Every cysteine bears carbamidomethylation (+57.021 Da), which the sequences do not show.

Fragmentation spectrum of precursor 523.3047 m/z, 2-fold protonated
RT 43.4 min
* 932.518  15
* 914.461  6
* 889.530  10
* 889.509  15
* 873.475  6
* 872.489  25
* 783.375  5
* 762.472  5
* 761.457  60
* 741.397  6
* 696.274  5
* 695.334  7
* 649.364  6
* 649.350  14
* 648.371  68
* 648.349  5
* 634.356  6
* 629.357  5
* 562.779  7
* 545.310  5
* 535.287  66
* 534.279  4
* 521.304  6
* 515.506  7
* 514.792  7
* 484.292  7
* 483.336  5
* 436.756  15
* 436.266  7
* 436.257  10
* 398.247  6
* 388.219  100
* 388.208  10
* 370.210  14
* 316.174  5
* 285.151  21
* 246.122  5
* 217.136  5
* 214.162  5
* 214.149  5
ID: GVQILFPSGK
ID confidence: near certain, 99%
Elemental formula: C49H80N12O13
Error: -1.8 ppm
Bonds covered: 5 of 9
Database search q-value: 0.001
Protein: Large ribosomal subunit protein uL2 (rpl2, A0ABY6HRV1)
Neutral mass: 1044.595 Da
Fragment ions:
* 932.518  15 ?
* 914.461  6 ?
* 889.530  10 ?
* 889.509  15 y8
* 873.475  6 ?
* 872.489  25 y8-NH3
* 783.375  5 ?
* 762.472  5 ?
* 761.457  60 y7
* 741.397  6 ?
* 696.274  5 ?
* 695.334  7 ?
* 649.364  6 ?
* 649.350  14 ?
* 648.371  68 y6
* 648.349  5 ?
* 634.356  6 ?
* 629.357  5 ?
* 562.779  7 ?
* 545.310  5 ?
* 535.287  66 y5
* 534.279  4 ?
* 521.304  6 ?
* 515.506  7 ?
* 514.792  7 precursor-NH3^2+
* 484.292  7 ?
* 483.336  5 ?
* 436.756  15 ?
* 436.266  7 ?
* 436.257  10 y8-H2O^2+
* 398.247  6 ?
* 388.219  100 y4
* 388.208  10 ?
* 370.210  14 y4-H2O
* 316.174  5 y6-NH3^2+
* 285.151  21 b3
* 246.122  5 ?
* 217.136  5 ?
* 214.162  5 ?
* 214.149  5 ?

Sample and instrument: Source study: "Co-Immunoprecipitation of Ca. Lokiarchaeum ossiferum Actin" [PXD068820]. The biological source of the sample is Candidatus Lokiarchaeum ossiferum. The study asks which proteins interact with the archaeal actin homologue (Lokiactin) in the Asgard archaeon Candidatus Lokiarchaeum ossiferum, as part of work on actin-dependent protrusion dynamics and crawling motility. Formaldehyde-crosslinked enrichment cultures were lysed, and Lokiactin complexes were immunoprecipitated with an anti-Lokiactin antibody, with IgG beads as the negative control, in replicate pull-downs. The protease used was trypsin. The spectra were recorded on timsTOF HT.